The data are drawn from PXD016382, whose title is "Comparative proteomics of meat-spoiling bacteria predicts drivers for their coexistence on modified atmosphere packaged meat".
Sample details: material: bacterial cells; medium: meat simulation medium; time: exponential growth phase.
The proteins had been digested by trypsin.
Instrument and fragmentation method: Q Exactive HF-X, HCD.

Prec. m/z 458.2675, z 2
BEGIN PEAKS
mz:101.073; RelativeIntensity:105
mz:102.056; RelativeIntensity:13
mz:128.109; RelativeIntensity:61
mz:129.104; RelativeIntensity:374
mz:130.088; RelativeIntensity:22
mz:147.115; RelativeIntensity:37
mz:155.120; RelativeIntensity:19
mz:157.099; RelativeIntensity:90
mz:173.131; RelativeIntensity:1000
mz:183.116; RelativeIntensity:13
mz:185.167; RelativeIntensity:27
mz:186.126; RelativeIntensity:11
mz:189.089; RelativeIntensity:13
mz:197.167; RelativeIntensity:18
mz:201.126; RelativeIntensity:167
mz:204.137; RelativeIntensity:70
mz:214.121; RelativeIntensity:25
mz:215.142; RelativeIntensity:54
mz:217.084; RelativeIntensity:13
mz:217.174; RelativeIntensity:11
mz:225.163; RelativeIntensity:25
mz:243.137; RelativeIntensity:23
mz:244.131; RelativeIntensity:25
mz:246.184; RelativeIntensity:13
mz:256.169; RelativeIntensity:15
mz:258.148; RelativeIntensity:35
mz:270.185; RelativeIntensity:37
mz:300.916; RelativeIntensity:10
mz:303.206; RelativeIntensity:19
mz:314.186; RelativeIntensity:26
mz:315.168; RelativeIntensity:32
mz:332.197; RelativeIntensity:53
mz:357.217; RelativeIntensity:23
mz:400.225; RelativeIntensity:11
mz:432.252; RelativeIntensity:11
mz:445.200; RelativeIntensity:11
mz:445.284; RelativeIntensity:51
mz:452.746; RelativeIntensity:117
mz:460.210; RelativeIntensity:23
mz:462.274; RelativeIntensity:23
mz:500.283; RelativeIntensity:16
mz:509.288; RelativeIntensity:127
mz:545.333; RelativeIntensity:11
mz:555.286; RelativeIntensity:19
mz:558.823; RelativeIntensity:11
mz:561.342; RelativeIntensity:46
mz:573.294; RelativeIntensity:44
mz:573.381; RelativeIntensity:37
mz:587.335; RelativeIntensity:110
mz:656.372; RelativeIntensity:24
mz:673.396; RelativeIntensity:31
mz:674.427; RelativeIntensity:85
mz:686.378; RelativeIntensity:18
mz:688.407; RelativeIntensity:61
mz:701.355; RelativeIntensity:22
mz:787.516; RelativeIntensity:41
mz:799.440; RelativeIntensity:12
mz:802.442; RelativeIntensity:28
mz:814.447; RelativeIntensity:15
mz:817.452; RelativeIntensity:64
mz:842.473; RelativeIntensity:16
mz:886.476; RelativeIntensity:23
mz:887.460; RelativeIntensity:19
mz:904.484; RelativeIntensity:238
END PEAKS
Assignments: 147.115: y1, 246.184: y2, 303.206: y3, 432.252: y4, 545.333: y5, 673.396: y6, 802.442: y7, 243.137: b2, 129.104: y1-18, 130.088: y1-17, 656.372: y6-17, 215.142: a2, 101.073: Q immonium, 102.056: E immonium
Peptide: LEQLEGVK, high, 90%
Modified residues: none | Elemental formula: C40H70N10O14 | Theoretical neutral mass: 914.5073 Da | Mass error: +14.3 ppm | Share of listed intensity explained: 20% | Cleavages seen: 7 of 7 | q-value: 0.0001 | Neutral mass: 914.520 Da
Looks chimeric with: TVGVISEDKIQGK (3+), giving 201.126: b2, 204.137: y2, 258.148: b3, 332.197: y3, 357.217: b4, 445.284: y4, 573.381: y5, 686.378: b7, 688.407: y6, 817.452: y7, 904.484: y8